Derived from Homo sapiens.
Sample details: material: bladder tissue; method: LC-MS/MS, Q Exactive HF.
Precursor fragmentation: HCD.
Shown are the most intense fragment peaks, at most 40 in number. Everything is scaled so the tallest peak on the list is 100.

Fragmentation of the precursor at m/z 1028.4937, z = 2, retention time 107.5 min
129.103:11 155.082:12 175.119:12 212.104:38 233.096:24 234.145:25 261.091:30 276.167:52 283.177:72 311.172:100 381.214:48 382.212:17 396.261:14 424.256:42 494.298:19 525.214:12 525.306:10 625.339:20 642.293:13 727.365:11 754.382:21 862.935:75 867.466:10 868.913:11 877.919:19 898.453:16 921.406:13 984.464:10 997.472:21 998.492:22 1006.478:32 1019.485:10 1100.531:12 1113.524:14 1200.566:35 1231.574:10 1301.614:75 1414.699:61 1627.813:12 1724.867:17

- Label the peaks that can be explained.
  * 234.145 = y2 +SK
* 381.214 = y3 +F
* 494.298 = y4 +I
* 625.339 = y5 +M
* 754.382 = y6 +E
* 867.466 = y7 +I
* 1113.524 = y9 +DM
* 1200.566 = y10 +S
* 1301.614 = y11 +T
* 1414.699 = y12 +I
* 1627.813 = y15 +GGV
* 1724.867 = y16 +P
* 862.935 = y16++
* 898.453 = y17++ +A
* 261.091 = b2 +EM
* 642.293 = b7
* 129.103 = y1-H2O
* 525.214 = b6-H2O
* 233.096 = a2
* 1019.485 = precursor-H2O++
* 155.082 = internal-PG
* 212.104 = internal-PGG
* 311.172 = internal-PGGV
* 424.256 = internal-PGGVI
* 525.306 = internal-PGGVIT

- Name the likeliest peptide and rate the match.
  EMAPGGVITSDMIEMIFSK [0.99]

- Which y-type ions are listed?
  y2, y3, y4, y5, y6, y7, y9, y10, y11, y12, y15, y16 and y17.

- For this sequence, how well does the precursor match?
  theoretical_mz=1028.4936; error=+0.1 ppm.

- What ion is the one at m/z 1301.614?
  That peak, m/z 1301.614, is y11: the last 11 residues (TSDMIEMIFSK), charge 1+.

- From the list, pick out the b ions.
  b2 and b7.